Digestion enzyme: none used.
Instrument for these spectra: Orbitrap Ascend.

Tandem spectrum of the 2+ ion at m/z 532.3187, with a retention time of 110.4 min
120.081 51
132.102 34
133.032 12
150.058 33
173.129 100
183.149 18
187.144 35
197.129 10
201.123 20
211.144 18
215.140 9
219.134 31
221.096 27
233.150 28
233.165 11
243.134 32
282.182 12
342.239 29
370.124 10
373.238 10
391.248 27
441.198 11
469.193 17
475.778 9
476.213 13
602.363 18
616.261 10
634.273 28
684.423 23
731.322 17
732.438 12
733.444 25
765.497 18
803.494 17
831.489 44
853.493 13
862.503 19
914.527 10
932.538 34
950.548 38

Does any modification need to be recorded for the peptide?
Modifications to report: none.

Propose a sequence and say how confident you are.
LPARVFFTL (prob. 99%)

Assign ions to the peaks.
120.081 (F immonium), 132.102 (y1+), 183.149 (a2+), 211.144 (b2+), 215.140 (y2-H2O+), 233.150 (y2+), 282.182 (b3+), 475.778 (y8++), 684.423 (b6+), 803.494 (a7+), 831.489 (b7+), 853.493 (y7+), 914.527 (b8-H2O+), 932.538 (b8+), 950.548 (y8+)

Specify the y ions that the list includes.
y1, y2, y7 and y8.

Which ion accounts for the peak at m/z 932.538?
That peak, m/z 932.538, is b8+: the first 8 residues (LPARVFFT), charge 1+.

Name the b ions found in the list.
b2, b3, b6, b7 and b8.